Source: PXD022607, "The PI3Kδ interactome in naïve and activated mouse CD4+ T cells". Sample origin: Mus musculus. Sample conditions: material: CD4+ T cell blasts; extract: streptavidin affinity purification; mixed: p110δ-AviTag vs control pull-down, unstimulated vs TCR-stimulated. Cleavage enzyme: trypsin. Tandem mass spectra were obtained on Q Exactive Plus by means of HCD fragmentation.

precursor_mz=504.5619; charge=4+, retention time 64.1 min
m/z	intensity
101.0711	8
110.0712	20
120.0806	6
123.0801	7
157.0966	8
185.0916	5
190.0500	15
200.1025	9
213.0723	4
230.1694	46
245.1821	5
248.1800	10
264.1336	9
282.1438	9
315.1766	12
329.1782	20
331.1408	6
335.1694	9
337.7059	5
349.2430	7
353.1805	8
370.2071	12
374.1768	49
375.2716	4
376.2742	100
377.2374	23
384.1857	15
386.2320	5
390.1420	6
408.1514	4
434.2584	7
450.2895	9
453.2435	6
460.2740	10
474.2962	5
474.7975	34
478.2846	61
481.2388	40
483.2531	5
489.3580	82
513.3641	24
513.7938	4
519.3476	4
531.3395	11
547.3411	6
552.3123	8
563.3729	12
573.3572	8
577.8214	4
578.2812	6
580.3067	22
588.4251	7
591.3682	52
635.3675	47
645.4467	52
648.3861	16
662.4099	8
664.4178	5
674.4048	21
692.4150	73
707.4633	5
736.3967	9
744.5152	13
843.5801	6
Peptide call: (tmt)-FTITPPSAQVVGVLK(tmt)
Assignment confidence: 0.99
PTMs: a TMT 6/10/11-plex tag on the N-terminus and a TMT 6/10/11-plex tag on K15
Share of listed intensity explained: 66%
Species: Mus musculus
Neutral mass: 2014.218 Da
Order taken from the database: P5-Q9
Assignments: imm(Q) (101.0711) | imm(F) (120.0806) | internal VG (157.0966) | internal PS (185.0916) | internal AQ (200.1025) | whole tag (230.1694) | y_2++ (245.1821) | internal PPS-H2O (264.1336) | internal PPS (282.1438) | a_1 (349.2430) | internal PPSA (353.1805) | y_1 (376.2742) | b_1 (377.2374) | internal PSAQ (384.1857) | a_2 (450.2895) | b_2-H2O (460.2740) | b_2 (478.2846) | internal PPSAQ (481.2388) | internal PSAQV (483.2531) | y_2 (489.3580) | a_3 (563.3729) | b_3-H2O (573.3572) | internal PPSAQV (580.3067) | y_3 (588.4251) | b_3 (591.3682) | y_4 (645.4467) | y_11++ (662.4099) | a_4 (664.4178) | b_4-H2O (674.4048) | b_4 (692.4150) | y_5 (744.5152) | y_6 (843.5801)